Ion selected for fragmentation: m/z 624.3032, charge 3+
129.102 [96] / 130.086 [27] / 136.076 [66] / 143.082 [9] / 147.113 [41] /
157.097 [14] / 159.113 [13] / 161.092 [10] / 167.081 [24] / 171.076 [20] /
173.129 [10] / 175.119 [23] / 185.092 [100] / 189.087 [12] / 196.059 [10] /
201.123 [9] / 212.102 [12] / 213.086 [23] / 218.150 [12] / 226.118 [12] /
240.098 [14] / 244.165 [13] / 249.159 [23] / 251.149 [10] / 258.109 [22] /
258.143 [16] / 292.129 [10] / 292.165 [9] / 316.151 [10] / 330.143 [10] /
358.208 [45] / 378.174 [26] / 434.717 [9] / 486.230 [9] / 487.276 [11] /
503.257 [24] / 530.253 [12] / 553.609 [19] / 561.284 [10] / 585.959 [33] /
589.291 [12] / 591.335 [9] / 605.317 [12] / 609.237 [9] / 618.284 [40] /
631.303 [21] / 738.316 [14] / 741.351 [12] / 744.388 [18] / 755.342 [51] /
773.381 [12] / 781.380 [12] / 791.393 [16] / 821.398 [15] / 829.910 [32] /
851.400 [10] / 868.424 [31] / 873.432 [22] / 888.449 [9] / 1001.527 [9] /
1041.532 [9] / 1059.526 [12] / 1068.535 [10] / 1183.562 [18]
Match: DPPSYKDTVLHDNNQK
Match confidence: 0.99
Elemental formula: C80H123N23O29
Explained intensity: 60%
Bonds covered: 10 of 15
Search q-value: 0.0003
Protein match: Arrestin-related trafficking adapter 3 (ALY2, P47029)
Precursor neutral mass: 1869.888 Da
Residues the ladder does not order: S4-K6, T8-V9, N13-Q15
Identified fragments: 147.11 y1; 503.26 y4; 618.28 y5; 755.34 y6; 378.17 y6++; 868.42 y7; 434.72 y7++; 1068.54 y9; 1183.56 y10; 781.38 y13++; 829.91 y14++; 553.61 y14+++; 585.96 y15+++; 213.09 b2; 129.10 y1-H2O; 130.09 y1-NH3; 258.14 y2-NH3; 486.23 y4-NH3; 738.32 y6-NH3; 851.40 y7-NH3; 821.40 y14-NH3++; 292.13 b3-H2O; 185.09 a2; 173.13 int(TV-CO); 201.12 int(TV); 251.15 int(LH); 292.17 int(YK); 316.15 int(DTV); 136.08 immonium Y

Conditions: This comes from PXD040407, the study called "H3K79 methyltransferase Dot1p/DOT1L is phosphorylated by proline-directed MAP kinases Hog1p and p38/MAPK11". This one is from Saccharomyces cerevisiae. Conditions of this sample: material: purified Dot1p protein (gel band). Enzymatic digestion was performed using trypsin. The mass spectrometer was Q Exactive HF.